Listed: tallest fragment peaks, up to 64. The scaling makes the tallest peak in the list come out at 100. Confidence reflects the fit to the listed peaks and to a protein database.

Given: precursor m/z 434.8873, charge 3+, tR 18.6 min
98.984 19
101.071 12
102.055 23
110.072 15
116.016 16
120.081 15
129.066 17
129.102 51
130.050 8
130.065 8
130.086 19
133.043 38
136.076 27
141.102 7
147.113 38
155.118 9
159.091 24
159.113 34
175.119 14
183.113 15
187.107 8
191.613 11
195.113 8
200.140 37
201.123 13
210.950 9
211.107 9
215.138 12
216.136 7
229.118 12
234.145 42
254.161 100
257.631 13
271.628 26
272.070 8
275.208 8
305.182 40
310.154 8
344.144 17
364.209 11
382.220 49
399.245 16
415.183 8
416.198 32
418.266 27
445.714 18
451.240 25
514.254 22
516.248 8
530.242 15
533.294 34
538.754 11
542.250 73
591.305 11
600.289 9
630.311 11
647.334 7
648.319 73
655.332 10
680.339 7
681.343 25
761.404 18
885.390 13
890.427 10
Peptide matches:
- RPQC[Carbamidomethyl]LDDLASK (99%)
Mods: carbamidomethylation on C4 | Chemical formula: C53H91N17O19S | Monoisotopic mass: 1301.6398 Da | Mass error: +0.2 ppm | Explained intensity: 58% | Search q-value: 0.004 | Observed mass: 1301.640 Da
Peak identities:
| m/z | ion |
|---|---|
| 101.071 | immonium Q |
| 129.102 | y1-H2O |
| 130.086 | y1-NH3 |
| 133.043 | immonium C(cam) |
| 147.113 | y1 |
| 191.613 | b3^2 |
| 201.123 | y4-NH3^2 |
| 216.136 | y2-H2O |
| 229.118 | int LD |
| 234.145 | y2 |
| 254.161 | b2 |
| 271.628 | b4^2 |
| 305.182 | y3 |
| 344.144 | int LDD |
| 364.209 | b3-H2O |
| 382.220 | b3 |
| 415.183 | int DDLA |
| 418.266 | y4 |
| 514.254 | a4 |
| 516.248 | y9-H2O^2 |
| 533.294 | y5 |
| 542.250 | b4 |
| 630.311 | y6-H2O |
| 648.319 | y6 |
| 655.332 | b5 |
| 761.404 | y7 |
| 885.390 | b7 |

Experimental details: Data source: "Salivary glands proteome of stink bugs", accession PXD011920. Recorded for this sample: material: salivary glands (mature females); extract: soluble protein, trypsin digest. Peptides were generated by digestion with trypsin. MS used: Q Exactive Plus.